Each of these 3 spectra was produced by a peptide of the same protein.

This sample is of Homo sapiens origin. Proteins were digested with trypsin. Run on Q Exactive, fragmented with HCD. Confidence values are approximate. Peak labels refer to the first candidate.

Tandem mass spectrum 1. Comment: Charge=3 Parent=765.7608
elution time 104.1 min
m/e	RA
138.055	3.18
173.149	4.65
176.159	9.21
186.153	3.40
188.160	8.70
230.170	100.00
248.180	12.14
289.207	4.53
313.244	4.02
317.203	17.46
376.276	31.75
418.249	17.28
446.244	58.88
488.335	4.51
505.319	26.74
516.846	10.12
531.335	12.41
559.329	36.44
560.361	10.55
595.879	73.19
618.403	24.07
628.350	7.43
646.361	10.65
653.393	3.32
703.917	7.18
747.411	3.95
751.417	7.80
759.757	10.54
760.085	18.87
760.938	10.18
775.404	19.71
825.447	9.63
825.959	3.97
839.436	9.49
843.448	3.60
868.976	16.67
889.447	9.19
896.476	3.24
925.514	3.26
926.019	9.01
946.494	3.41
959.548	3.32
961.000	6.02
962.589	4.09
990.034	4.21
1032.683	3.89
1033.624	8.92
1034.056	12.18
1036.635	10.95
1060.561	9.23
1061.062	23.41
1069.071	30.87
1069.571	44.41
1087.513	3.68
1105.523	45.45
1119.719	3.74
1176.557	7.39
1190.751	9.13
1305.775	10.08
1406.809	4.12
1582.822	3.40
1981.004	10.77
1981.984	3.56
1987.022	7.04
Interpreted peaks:
y1: 376.276
y2: 505.319
y3: 618.403
y4^2+: 488.335
y5: 1032.683
y5^2+: 516.846
y6: 1119.719
y6^2+: 560.361
y7: 1190.751
y7^2+: 595.879
y8: 1305.775
y8^2+: 653.393
y9^2+: 703.917
y10^2+: 760.938
y12^2+: 868.976
y13^2+: 925.514
y14^2+: 990.034
b1: 317.203
b2: 446.244
b3: 559.329
b4: 646.361
b5: 775.404
b6: 889.447
b8: 1105.523
b9: 1176.557
b12^2+: 839.436
b4-18: 628.350
b8-18: 1087.513
a1: 289.207
a2: 418.249
a3: 531.335
a5: 747.411
p-18^3+: 759.757
p-17^3+: 760.085
whole tag: 230.170
Possible sequences:
* (tmt)-SEISENTDASGK(tmt)IEK(tmt)	very strong, 99%

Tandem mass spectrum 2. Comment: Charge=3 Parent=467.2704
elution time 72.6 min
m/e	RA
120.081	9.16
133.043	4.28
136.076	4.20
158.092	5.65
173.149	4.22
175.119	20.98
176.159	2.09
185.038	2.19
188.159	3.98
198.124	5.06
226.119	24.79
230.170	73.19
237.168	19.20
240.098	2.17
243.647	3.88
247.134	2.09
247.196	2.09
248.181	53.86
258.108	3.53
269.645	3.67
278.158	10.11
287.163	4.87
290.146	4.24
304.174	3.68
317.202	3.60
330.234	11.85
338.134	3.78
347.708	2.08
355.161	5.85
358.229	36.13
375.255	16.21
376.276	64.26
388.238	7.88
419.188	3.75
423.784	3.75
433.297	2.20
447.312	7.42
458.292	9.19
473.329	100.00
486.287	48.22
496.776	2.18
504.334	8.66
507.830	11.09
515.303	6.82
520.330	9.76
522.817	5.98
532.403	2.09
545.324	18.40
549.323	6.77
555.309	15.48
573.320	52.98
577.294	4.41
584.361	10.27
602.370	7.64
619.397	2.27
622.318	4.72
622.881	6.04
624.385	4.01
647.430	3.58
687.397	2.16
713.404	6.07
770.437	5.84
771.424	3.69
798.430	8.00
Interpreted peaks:
y1: 376.276
y2: 473.329
y2^2+: 237.168
y3: 602.370
b1: 358.229
b2: 486.287
b3: 573.320
b5: 798.430
y3-18: 584.361
y4-17: 713.404
b3-18: 555.309
a1: 330.234
a2: 458.292
a3: 545.324
a5: 770.437
internal PQ-28: 198.124
internal PQ: 226.119
internal QE-18: 240.098
internal QE: 258.108
internal PQE: 355.161
whole tag: 230.170
Possible sequences:
* (tmt)-QQSPQEPK(tmt)	very strong, 99%

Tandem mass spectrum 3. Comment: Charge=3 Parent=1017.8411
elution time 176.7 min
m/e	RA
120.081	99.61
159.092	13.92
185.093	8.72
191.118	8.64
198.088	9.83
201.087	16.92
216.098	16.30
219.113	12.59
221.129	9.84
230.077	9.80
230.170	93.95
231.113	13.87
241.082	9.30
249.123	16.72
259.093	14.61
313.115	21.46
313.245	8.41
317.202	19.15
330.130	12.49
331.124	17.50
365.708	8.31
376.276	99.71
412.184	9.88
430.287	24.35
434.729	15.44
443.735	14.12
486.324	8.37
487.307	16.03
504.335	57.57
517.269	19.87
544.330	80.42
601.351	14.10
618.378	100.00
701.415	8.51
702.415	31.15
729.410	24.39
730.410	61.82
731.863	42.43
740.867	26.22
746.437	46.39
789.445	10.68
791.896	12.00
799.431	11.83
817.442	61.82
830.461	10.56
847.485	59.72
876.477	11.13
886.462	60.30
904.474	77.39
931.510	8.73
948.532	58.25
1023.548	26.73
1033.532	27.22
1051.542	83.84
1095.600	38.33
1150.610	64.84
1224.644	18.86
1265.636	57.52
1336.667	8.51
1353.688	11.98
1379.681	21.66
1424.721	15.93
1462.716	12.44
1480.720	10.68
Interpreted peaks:
y1: 376.276
y2: 504.335
y3: 618.378
y4: 746.437
y5: 847.485
y6: 948.532
y7: 1095.600
y8: 1224.644
y9: 1353.688
y10: 1424.721
b1: 317.202
b2: 430.287
b3: 544.330
b4: 730.410
b5: 817.442
b6: 904.474
b7: 1051.542
b8: 1150.610
b9: 1265.636
b10: 1379.681
b11: 1480.720
y2-18: 486.324
y2-17: 487.307
y3-17: 601.351
y4-17: 729.410
y5-17: 830.461
y6-17: 931.510
y9-17: 1336.667
b5-18: 799.431
b6-18: 886.462
b7-18: 1033.532
b11-18: 1462.716
a4: 702.415
a5: 789.445
a6: 876.477
a7: 1023.548
internal FA-28: 191.118
internal NT-18: 198.088
internal AE: 201.087
internal NT: 216.098
internal FA: 219.113
internal TF-28: 221.129
internal DN: 230.077
internal TF-18: 231.113
internal EE-18: 241.082
internal TF: 249.123
internal EE: 259.093
internal DNT-18: 313.115
internal AEE: 330.130
internal DNT: 331.124
imm F: 120.081
imm W: 159.092
whole tag: 230.170
Possible sequences:
* (tmt)-SLNWSSFVDNTFAEEFTTQNQK(tmt)	very strong, 99%

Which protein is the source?
LIM domain and actin-binding protein 1 (LIMA1, Q9UHB6).

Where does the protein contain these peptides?
SEISENTDASGKIEK (175-189), QQSPQEPK (696-703), SLNWSSFVDNTFAEEFTTQNQK (704-725).

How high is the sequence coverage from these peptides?
45 out of 759 residues (6%).